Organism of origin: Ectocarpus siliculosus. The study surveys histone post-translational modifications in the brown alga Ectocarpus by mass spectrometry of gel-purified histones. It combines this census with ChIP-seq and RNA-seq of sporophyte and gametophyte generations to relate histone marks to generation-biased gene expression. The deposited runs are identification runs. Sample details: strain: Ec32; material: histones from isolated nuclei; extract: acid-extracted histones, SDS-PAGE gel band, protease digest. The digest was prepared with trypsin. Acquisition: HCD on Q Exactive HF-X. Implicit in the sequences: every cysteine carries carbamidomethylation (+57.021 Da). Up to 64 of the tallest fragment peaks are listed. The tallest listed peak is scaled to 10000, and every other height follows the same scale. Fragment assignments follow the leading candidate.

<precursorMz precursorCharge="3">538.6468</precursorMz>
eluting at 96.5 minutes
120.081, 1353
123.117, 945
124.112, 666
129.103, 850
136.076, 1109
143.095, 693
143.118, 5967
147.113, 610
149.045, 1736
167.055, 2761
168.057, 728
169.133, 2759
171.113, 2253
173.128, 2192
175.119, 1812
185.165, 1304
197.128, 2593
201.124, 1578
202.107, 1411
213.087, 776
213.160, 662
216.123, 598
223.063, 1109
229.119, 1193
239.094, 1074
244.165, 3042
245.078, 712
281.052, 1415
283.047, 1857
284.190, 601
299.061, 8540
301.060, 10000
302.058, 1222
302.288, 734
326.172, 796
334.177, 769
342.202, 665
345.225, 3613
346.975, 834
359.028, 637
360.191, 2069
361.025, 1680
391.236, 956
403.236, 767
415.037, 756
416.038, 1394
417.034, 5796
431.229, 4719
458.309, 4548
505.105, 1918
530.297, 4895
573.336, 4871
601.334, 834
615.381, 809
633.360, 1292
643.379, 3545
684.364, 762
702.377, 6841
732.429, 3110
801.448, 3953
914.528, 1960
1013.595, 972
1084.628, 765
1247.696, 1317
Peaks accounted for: 702.377 [y6]; 143.118 [a2]; 530.297 [b5]; 573.336 [y5]; 431.229 [PVYA internal]; 458.309 [y4]; 801.448 [y7]; 345.225 [y3]; 643.379 [PVYAVL internal]; 171.113 [b2]; 360.191 [PVY internal]; 914.528 [y8]; 175.119 [y1]; 1247.696 [y11]; 136.076 [imm(Y)]; 1013.595 [y9]; 601.334 [b6]; 334.177 [VYA internal]; 1084.628 [y10]; 684.364 [y6-H2O]; 342.202 [LVE internal]
Possible sequences:
* AVPVYAVLVEDIGLR [very strong]
Bonds covered: 11 of 14; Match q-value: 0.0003; From protein: Glucokinase (Esi_0000_0270, D8LB65); Residues: 322-336; Measured neutral mass: 1612.919 Da; Residues the ladder does not order: A1-V2, P3-V4, G13-L14